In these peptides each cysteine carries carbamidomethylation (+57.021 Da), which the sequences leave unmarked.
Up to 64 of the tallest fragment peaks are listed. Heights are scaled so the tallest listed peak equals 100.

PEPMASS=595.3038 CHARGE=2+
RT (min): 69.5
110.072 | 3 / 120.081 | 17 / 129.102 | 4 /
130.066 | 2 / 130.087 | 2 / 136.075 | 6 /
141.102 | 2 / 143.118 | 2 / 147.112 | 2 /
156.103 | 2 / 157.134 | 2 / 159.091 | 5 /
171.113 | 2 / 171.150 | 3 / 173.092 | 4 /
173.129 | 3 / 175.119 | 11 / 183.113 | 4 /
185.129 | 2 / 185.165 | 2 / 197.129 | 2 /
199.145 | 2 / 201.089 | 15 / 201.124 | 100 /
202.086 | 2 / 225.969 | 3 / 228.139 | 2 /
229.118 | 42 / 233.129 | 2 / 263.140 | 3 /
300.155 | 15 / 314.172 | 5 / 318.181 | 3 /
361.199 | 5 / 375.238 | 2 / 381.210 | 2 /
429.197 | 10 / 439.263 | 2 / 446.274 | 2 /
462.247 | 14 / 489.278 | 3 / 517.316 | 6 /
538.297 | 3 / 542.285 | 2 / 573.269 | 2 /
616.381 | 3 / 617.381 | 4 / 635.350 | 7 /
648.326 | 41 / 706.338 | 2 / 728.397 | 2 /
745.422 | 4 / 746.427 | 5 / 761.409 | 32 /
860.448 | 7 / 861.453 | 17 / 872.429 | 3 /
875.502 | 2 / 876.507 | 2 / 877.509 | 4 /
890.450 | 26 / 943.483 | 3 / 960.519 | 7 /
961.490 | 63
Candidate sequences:
#1 DIAELWTWR - very strong, 99%
Elemental formula: C56H80N14O15
Bonds covered: 7 of 8
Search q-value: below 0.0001
Observed mass: 1188.593 Da
Assigned peaks: 201.124 (a2+); 961.490 (y7+); 229.118 (b2+); 648.326 (y4+); 761.409 (y5+); 890.450 (y6+); 201.089 (internal AE); 300.155 (b3+); 462.247 (y3+); 175.119 (y1+); 429.197 (b4+); 361.199 (y2+); 159.091 (imm. W); 314.172 (internal IAE); 173.092 (internal AE-CO); 943.483 (y7-H2O+); 542.285 (b5+); 157.134 (internal IA-CO); 381.210 (y5++); 185.129 (internal IA)

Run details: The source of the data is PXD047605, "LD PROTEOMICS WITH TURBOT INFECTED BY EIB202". The origin of the sample is Scophthalmus maximus. Sample details: material: liver lipid droplets; time: 48 hours post-injection; treatment: PBS injection (control). The digestion used trypsin. Mass spectrometer Q Exactive HF, fragmentation HCD.